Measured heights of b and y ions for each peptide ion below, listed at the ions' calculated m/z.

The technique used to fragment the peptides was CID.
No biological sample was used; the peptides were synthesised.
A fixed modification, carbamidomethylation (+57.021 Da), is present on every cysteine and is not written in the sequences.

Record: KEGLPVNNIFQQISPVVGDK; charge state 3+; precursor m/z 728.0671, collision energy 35
> 319.1612 12.00 y3
> 418.2296 11.00 y4
> 426.7323 3.00 b8^2
> 471.7664 4.00 y9^2
> 483.2744 10.00 b9^2
> 517.2980 3.00 y5
> 525.3031 1.00 b5
> 535.7957 6.00 y10^2
> 556.8086 12.00 b10^2
> 609.3299 12.00 y11^2
> 614.3508 42.99 y6
> 620.8379 21.00 b11^2
> 665.8719 68.02 y12^2
> 684.8671 42.99 b12^2
> 701.3828 100.00 y7
> 738.4145 6.00 b7
> 741.4092 71.00 b13^2
> 784.9252 29.00 b14^2
> 814.4669 37.99 y8
> 829.4490 1.00 y15^2
> 833.4516 1.00 b15^2
> 852.4574 11.00 b8
> 877.9754 2.00 y16^2
> 882.9858 12.00 b16^2
> 932.5200 22.00 b17^2
> 934.5175 2.00 y17^2
> 942.5255 23.00 y9
> 961.0307 31.01 b18^2
> 963.0282 2.00 y18^2
> 965.5414 14.00 b9
> 1018.5442 14.00 b19^2
> 1027.5494 2.00 y19^2
> 1070.5841 11.00 y10
> 1112.6099 7.00 b10
> 1217.6525 6.00 y11
> 1240.6685 3.00 b11

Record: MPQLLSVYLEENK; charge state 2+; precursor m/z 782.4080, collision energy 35
> 261.1557 4.00 y2
> 357.1591 11.00 b3
> 390.1983 6.00 y3
> 470.2432 17.00 b4
> 519.2409 18.01 y4
> 583.3272 32.01 b5
> 604.3321 6.00 y10^2
> 632.3250 18.99 y5
> 668.3614 10.00 y11^2
> 670.3593 10.00 b6
> 716.8878 50.00 y12^2
> 769.4277 8.00 b7
> 795.3883 41.99 y6
> 894.4567 29.00 y7
> 932.4910 7.00 b8
> 981.4888 100.00 y8
> 1045.5751 9.00 b9
> 1094.5729 58.01 y9
> 1174.6177 7.00 b10
> 1207.6569 26.00 y10
> 1303.6603 11.00 b11
> 1335.7155 13.00 y11
> 1417.7031 4.00 b12
> 1432.7682 3.00 y12

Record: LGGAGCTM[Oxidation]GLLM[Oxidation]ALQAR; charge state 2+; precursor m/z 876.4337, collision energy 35
> 246.1561 3.57 y2
> 299.1714 7.14 b4
> 356.1928 10.71 b5
> 374.2146 60.69 y3
> 466.2733 7.14 y8^2
> 487.2987 39.28 y4
> 494.7841 3.57 y9^2
> 516.2235 10.71 b6
> 558.3358 60.69 y5
> 568.3018 3.57 y10^2
> 617.2712 7.14 b7
> 618.8256 7.14 y11^2
> 698.8409 10.71 y12^2
> 705.3712 67.87 y6
> 727.3516 28.56 y13^2
> 762.8702 25.00 y14^2
> 764.3066 25.00 b8
> 791.3809 35.72 y15^2
> 818.4553 100.00 y7
> 819.8917 67.87 y16^2
> 821.3281 17.86 b9
> 931.5394 14.28 y8
> 934.4121 17.86 b10
> 988.5608 64.31 y9
> 1047.4962 17.86 b11
> 1135.5962 25.00 y10
> 1194.5316 17.86 b12
> 1236.6439 25.00 y11
> 1265.5687 14.28 b13
> 1378.6527 28.56 b14
> 1396.6746 7.14 y12
> 1453.6960 7.14 y13
> 1506.7113 21.42 b15
> 1577.7484 14.28 b16

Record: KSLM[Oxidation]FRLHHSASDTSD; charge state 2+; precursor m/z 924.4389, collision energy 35
> 524.1835 3.00 y5
> 583.8162 2.00 b9^2
> 595.2206 2.00 y6
> 613.2814 2.00 y11^2
> 627.3322 3.00 b10^2
> 662.8508 7.00 b11^2
> 682.2526 4.00 y7
> 686.8157 1.00 y12^2
> 706.3668 2.00 b12^2
> 760.3334 3.00 y13^2
> 763.8802 28.00 b13^2
> 779.4233 2.00 b6
> 814.4041 6.00 b14^2
> 816.8754 8.00 y14^2
> 819.3115 17.00 y8
> 857.9201 42.99 b15^2
> 860.3914 18.01 y15^2
> 892.5073 100.00 b7
> 956.3704 5.00 y9
> 1029.5663 11.00 b8
> 1069.4545 3.00 y10
> 1166.6251 10.00 b9
> 1225.5557 2.00 y11
> 1253.6572 1.00 b10
> 1324.6943 1.00 b11
> 1372.6240 2.00 y12

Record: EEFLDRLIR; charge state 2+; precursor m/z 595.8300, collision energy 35
> 175.1190 10.00 y1
> 259.0925 5.00 b2
> 279.1977 66.02 y4^2
> 288.2030 5.00 y2
> 336.7112 2.00 y5^2
> 393.2532 1.00 y6^2
> 401.2871 16.00 y3
> 406.1609 4.00 b3
> 466.7874 100.00 y7^2
> 519.2449 1.00 b4
> 531.3087 74.02 y8^2
> 557.3882 46.00 y4
> 634.2719 8.00 b5
> 672.4152 2.00 y5
> 785.4992 1.00 y6
> 790.3730 5.00 b6
> 903.4570 5.00 b7
> 1016.5411 37.01 b8

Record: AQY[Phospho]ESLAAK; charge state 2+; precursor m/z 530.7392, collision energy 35
> 200.1030 16.00 b2
> 218.1499 5.00 y2
> 289.1870 9.00 y3
> 402.2711 4.00 y4
> 443.1326 13.00 b3
> 489.3031 11.00 y5
> 495.2206 18.99 y8^2
> 572.1752 4.00 b4
> 618.3457 20.00 y6
> 659.2073 1.00 b5
> 772.2913 3.00 b6
> 843.3284 5.00 b7
> 861.3754 100.00 y7
> 914.3655 4.00 b8

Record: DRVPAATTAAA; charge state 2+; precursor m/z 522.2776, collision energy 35
> 161.0921 1.00 y2
> 333.1768 1.00 y4
> 371.2037 3.00 b3
> 406.7167 1.00 b8^2
> 434.2245 2.00 y5
> 442.2352 23.00 b9^2
> 464.7642 3.00 y10^2
> 477.7538 100.00 b10^2
> 505.2617 4.00 y6
> 539.2936 1.00 b5
> 610.3307 3.00 b6
> 673.3515 3.00 y8
> 711.3784 3.00 b7
> 812.4261 2.00 b8
> 883.4632 8.00 b9

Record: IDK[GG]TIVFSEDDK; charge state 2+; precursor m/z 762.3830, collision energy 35
> 262.1397 9.00 y2
> 377.1667 9.00 y3
> 471.2562 29.00 b3
> 506.2093 9.00 y4
> 572.3038 17.00 b4
> 574.3033 1.00 b9^2
> 593.2413 62.99 y5
> 631.8168 1.00 b10^2
> 648.3275 93.99 y10^2
> 685.3879 31.01 b5
> 705.8410 36.01 y11^2
> 740.3098 100.00 y6
> 784.4564 35.01 b6
> 839.3781 93.02 y7
> 931.5247 30.00 b7
> 952.4622 47.00 y8
> 1018.5568 6.00 b8
> 1053.5099 62.99 y9
> 1147.5994 5.00 b9
> 1262.6263 11.00 b10
> 1295.6478 3.00 y10
> 1377.6532 4.00 b11
> 1410.6747 2.00 y11

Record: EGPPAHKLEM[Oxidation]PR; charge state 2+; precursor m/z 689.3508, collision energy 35
> 272.1717 6.25 y2
> 419.2071 9.38 y3
> 452.2140 3.12 b5
> 548.2497 6.25 y4
> 553.7686 6.25 b10^2
> 589.2729 9.38 b6
> 596.3188 50.00 y10^2
> 624.8295 100.00 y11^2
> 661.3338 31.25 y5
> 717.3679 3.12 b7
> 789.4287 12.50 y6
> 830.4519 3.12 b8
> 926.4877 15.62 y7
> 959.4945 9.38 b9
> 1094.5775 6.25 y9
> 1106.5299 3.12 b10

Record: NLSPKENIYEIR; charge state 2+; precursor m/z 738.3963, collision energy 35
> 228.1343 10.75 b2
> 288.2030 22.58 y2
> 315.1663 6.45 b3
> 417.2456 5.38 y3
> 532.7904 17.20 y8^2
> 580.3090 16.13 y4
> 581.3168 70.95 y9^2
> 594.7984 1.07 b10^2
> 624.8328 100.00 y10^2
> 651.3405 3.23 b11^2
> 669.3566 6.45 b6
> 681.3748 8.60 y11^2
> 693.3930 6.45 y5
> 783.3995 1.07 b7
> 807.4359 19.36 y6
> 896.4836 2.15 b8
> 936.4785 33.33 y7
> 1064.5735 8.60 y8
> 1161.6262 91.41 y9
> 1188.5895 11.83 b10
> 1248.6583 19.36 y10
> 1301.6736 2.15 b11

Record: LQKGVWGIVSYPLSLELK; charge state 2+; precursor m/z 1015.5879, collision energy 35
> 370.2449 6.56 b3
> 389.2395 18.03 y3
> 427.2664 6.56 b4
> 491.2976 8.20 b9^2
> 502.3235 8.20 y4
> 525.2975 3.28 y9^2
> 526.3348 32.79 b5
> 534.8137 4.92 b10^2
> 574.8317 6.56 y10^2
> 589.3555 14.76 y5
> 616.3453 8.20 b11^2
> 631.3737 11.47 y11^2
> 659.8845 3.28 y12^2
> 664.8717 13.11 b12^2
> 702.4396 3.28 y6
> 712.4141 47.53 b6
> 721.4138 8.20 b13^2
> 764.9297 9.84 b14^2
> 769.4355 27.88 b7
> 799.4924 100.00 y7
> 802.4583 8.20 y14^2
> 821.4718 3.28 b15^2
> 830.9691 8.20 y15^2
> 882.5196 65.58 b8
> 885.9931 21.31 b16^2
> 895.0165 68.85 y16^2
> 942.5351 32.79 b17^2
> 959.0458 21.31 y17^2
> 962.5557 90.19 y8
> 981.5880 60.64 b9
> 1049.5878 90.19 y9
> 1068.6200 39.36 b10
> 1148.6561 91.80 y10
> 1231.6833 50.83 b11
> 1261.7402 37.70 y11
> 1318.7617 90.19 y12
> 1328.7361 1.64 b12
> 1441.8202 11.47 b13
> 1504.8409 95.07 y13
> 1528.8522 9.84 b14
> 1603.9094 6.56 y14
> 1641.9363 13.11 b15
> 1660.9309 31.15 y15
> 1770.9789 13.11 b16
> 1789.0259 8.20 y16
> 1884.0630 8.20 b17

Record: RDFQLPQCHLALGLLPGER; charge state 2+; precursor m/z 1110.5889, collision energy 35
> 419.2037 2.17 b3
> 458.2358 34.79 y4
> 519.8190 6.52 y10^2
> 547.2623 6.52 b4
> 571.3198 15.22 y5
> 588.3484 2.17 y11^2
> 591.7773 6.52 b9^2
> 648.3193 15.22 b10^2
> 660.3464 26.10 b5
> 668.3637 2.17 y12^2
> 684.4039 19.57 y6
> 732.3930 2.17 y13^2
> 740.3799 4.35 b12^2
> 741.4254 23.91 y7
> 757.3992 8.70 b6
> 768.8906 36.96 b13^2
> 780.9194 10.87 y14^2
> 825.4327 21.74 b14^2
> 837.4614 15.22 y15^2
> 854.5094 17.40 y8
> 881.9747 26.10 b15^2
> 885.4577 15.22 b7
> 901.4907 21.74 y16^2
> 925.5466 21.74 y9
> 930.5011 4.35 b16^2
> 959.0118 8.70 b17^2
> 975.0249 47.83 y17^2
> 1023.5331 19.57 b18^2
> 1032.5385 26.10 y18^2
> 1038.6306 30.44 y10
> 1045.4884 26.10 b8
> 1175.6896 19.57 y11
> 1182.5472 17.40 b9
> 1295.6313 23.91 b10
> 1335.7202 15.22 y12
> 1366.6685 19.57 b11
> 1463.7787 6.52 y13
> 1479.7526 15.22 b12
> 1536.7740 13.05 b13
> 1560.8315 100.00 y14
> 1649.8580 17.40 b14
> 1673.9155 15.22 y15
> 1762.9421 60.89 b15
> 1801.9741 4.35 y16
> 1917.0164 4.35 b17
> 1949.0426 67.38 y17